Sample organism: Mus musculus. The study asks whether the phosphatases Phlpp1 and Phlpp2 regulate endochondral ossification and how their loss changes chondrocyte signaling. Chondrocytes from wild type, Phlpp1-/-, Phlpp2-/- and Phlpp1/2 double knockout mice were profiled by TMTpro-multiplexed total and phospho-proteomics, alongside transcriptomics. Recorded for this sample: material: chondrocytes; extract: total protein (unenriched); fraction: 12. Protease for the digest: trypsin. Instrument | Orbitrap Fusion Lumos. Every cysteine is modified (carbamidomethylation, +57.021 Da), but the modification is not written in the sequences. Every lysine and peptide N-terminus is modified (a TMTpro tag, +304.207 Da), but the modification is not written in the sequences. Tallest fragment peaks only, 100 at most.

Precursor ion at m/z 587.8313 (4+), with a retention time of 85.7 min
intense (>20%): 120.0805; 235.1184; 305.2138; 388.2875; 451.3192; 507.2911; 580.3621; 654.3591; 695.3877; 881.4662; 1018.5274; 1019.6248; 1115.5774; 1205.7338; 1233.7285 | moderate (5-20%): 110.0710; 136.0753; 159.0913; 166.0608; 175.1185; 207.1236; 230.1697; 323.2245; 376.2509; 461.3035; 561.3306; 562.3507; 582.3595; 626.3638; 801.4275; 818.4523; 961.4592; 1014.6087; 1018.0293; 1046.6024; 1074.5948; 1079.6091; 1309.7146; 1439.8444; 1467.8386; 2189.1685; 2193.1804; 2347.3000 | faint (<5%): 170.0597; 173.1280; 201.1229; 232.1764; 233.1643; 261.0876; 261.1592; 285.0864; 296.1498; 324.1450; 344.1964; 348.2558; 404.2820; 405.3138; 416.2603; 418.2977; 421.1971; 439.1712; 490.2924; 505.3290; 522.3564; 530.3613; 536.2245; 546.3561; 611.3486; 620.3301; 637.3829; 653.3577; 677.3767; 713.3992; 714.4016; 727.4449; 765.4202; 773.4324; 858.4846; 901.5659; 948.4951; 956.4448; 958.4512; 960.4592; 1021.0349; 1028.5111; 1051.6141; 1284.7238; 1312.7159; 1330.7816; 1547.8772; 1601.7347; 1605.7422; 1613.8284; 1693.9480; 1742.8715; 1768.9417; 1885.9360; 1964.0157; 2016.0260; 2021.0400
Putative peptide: AMFFKPHWDEK
Certainty: 0.99
Next best: -
Molecular formula: C93[13C]21H169N19[15N]6O25S; Theoretical neutral mass: 2347.2969 Da; Error: -0.3 ppm; Matched intensity: 64%; Backbone bonds with an ion: 10 of 10; Protein: Serpin H1 (Serpinh1, P19324); Location: 202-212; Neutral mass: 2347.296 Da; Specificity: one end was not made by the enzyme; Order not shown by the fragments: none
Matched peaks: 110.0710 = imm(H); 120.0805 = imm(F); 159.0913 = imm(W); 207.1236 = int PH-28; 235.1184 = int PH; 296.1498 = int HW-28; 305.2138 = tag ion; 324.1450 = int HW; 348.2558 = a1; 376.2509 = b1; 421.1971 = int PHW; 439.1712 = int HWD; 451.3192 = y1; 507.2911 = b2; 530.3613 = int KP; 536.2245 = int PHWD; 562.3507 = y2-18; 580.3621 = y2; 626.3638 = a3; 654.3591 = b3; 677.3767 = y3-18; 695.3877 = y3; 727.4449 = int FFK; 773.4324 = a4; 801.4275 = b4; 818.4523 = b8-18^2+; 858.4846 = int MFFK; 881.4662 = y4; 1018.5274 = y5; 1115.5774 = y6; 1205.7338 = a5; 1233.7285 = b5; 1330.7816 = b6; 1439.8444 = a7; 1467.8386 = b7; 1547.8772 = y7; 1768.9417 = b9